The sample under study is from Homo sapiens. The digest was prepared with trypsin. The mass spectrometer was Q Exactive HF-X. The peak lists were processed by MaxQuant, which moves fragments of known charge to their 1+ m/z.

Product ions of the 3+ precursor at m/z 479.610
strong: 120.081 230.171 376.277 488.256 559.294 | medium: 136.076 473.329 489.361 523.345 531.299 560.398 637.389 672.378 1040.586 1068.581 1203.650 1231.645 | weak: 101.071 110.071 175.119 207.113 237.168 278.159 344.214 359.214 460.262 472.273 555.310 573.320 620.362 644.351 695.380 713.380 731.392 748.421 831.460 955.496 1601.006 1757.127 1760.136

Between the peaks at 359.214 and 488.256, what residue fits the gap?
With a residue mass of 129.043, glutamate (E) matches the gap of 129.042.

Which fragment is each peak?
376.28 = y1 +K[+229.1629], 523.35 = y2 +F, 637.39 = y3 +N, 359.21 = b1 +[+229.1629]-E, 488.26 = b2 +E, 559.29 = b3 +A, 672.38 = b4 +I, 620.36 = y3-NH3, 748.42 = y4-NH3, 460.26 = a2, 531.30 = a3, 101.07 = imm(Q), 120.08 = imm(F), 230.17 = intact tag

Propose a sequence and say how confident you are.
[+229.1629]-EEAIQNFK[+229.1629], 99%